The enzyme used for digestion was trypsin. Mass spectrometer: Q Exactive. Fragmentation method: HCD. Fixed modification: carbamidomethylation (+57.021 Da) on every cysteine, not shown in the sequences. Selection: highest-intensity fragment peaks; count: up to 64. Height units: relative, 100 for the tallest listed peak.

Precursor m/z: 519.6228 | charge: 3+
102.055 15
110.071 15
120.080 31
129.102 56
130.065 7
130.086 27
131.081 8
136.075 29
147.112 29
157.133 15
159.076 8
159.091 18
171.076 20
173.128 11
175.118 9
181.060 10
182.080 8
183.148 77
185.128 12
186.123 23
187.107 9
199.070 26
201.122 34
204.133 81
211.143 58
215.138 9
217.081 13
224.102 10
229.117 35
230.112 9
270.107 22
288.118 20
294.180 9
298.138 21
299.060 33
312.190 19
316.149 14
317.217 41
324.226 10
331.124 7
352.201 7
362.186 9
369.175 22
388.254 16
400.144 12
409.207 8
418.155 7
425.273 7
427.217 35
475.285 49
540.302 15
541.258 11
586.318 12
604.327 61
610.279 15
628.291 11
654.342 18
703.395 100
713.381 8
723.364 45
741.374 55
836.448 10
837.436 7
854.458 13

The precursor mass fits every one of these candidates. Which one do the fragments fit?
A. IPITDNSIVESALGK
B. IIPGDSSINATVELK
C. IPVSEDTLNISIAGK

IPITDNSIVESALGK, option A.

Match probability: 95%
What each peak is: immonium E at 102.06, y1-H2O at 129.10, y1-NH3 at 130.09, int SA-CO at 131.08, y1 at 147.11, int AL-CO at 157.13, int SA at 159.08, int SI-CO at 173.13, a2 at 183.15, int AL at 185.13, y2-H2O at 186.12, y2-NH3 at 187.11, int TD-H2O at 199.07, int SI at 201.12, y2 at 204.13, b2 at 211.14, int IT at 215.14, int TD at 217.08, int VE at 229.12, int ESA-H2O at 270.11, int ESA at 288.12, int PIT-H2O at 294.18, int VES-H2O at 298.14, int PIT at 312.19, int VES at 316.15, y3 at 317.22, b3 at 324.23, int TDN at 331.12, y7^2+ at 352.20, y4 at 388.25, int TDNS at 418.16, b4 at 425.27, int PITD at 427.22, y5 at 475.29, b5 at 540.30, int PITDN at 541.26, y6-H2O at 586.32, y6 at 604.33, int PITDNS at 628.29, b6 at 654.34, y7 at 703.40, y14-H2O^2+ at 713.38, b7-H2O at 723.36, b7 at 741.37, b8-H2O at 836.45, b8-NH3 at 837.44, b8 at 854.46